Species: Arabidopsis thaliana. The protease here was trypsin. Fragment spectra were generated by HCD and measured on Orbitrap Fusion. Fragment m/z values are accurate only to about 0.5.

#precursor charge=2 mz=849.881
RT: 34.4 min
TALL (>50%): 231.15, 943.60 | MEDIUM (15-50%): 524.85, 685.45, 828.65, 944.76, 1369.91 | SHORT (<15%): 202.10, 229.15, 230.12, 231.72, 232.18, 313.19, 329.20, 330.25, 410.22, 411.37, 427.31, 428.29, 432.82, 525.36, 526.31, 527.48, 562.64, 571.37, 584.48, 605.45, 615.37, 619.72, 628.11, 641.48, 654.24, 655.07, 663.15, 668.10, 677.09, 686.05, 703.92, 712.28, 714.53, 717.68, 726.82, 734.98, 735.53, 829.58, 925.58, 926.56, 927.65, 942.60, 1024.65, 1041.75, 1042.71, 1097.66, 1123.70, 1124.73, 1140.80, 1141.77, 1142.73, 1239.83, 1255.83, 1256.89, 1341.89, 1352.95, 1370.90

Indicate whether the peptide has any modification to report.
No modifications to list.

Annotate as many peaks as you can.
230.12 = b2, 231.15 = y2, 329.20 = b3, 562.64 = b10-H2O++, 584.48 = b5, 619.72 = b11-H2O++, 641.48 = y6-H2O, 685.45 = b12++ or a6, 734.98 = b13++, 828.65 = b7, 829.58 = b7 13C, 925.58 = b8-H2O, 926.56 = b8-NH3, 927.65 = b8-NH3 13C, 943.60 = b8, 944.76 = b8 13C, 1097.66 = y10-H2O, 1123.70 = b10-H2O, 1141.77 = b10, 1142.73 = b10 13C, 1255.83 = b11, 1256.89 = b11 13C, 1341.89 = a12, 1369.91 = b12, 1370.90 = y12

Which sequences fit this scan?
#1 NDVVREDDPTNNVPD (99%)

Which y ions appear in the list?
y2 and y12.

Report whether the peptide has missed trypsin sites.
Missed cleavage count: 1; located after R5.

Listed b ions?
b2, b3, b5, b7, b8, b10, b11, b12 and b13.